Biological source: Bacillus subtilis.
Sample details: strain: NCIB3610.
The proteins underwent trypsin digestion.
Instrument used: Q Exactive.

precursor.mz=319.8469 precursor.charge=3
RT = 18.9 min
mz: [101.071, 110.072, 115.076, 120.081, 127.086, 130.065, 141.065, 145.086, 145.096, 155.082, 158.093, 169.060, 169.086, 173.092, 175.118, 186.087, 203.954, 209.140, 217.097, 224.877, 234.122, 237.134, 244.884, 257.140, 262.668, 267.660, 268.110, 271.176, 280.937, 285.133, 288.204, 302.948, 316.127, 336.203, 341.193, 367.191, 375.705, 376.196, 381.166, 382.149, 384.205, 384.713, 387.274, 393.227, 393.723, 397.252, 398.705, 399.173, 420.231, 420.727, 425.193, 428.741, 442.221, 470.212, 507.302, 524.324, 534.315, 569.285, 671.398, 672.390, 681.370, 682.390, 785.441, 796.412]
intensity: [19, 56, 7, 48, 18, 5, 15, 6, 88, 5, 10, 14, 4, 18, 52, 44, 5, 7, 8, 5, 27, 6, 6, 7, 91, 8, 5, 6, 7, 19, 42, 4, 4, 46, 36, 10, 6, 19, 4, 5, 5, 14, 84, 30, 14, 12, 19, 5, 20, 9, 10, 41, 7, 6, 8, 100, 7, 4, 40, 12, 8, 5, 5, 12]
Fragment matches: 110.072 -> imm H; 120.081 -> imm F; 145.096 -> a2+; 155.082 -> b2-H2O+; 158.093 -> y1-NH3+; 173.092 -> b2+; 175.118 -> y1+; 186.087 -> int(AN); 209.140 -> int(HV-CO); 237.134 -> int(HV); 257.140 -> int(FH-CO); 262.668 -> y4++; 271.176 -> y2-NH3+; 285.133 -> int(FH); 288.204 -> y2+; 336.203 -> y5++; 384.205 -> int(FHV); 384.713 -> y6-NH3++; 387.274 -> y3+; 393.227 -> y6++; 420.231 -> y7-NH3++; 428.741 -> y7++; 470.212 -> int(ANFH); 507.302 -> y4-NH3+; 524.324 -> y4+; 671.398 -> y5+; 785.441 -> y6+
Candidate sequences:
1. TANFHVLR - secure
Calculated mass: 956.5192 Da
Explained intensity: 71%
From protein: Sporulation-specific N-acetylmuramoyl-L-alanine amidase (cwlC, Q06320)
Location: 124-131
Measured neutral mass: 956.519 Da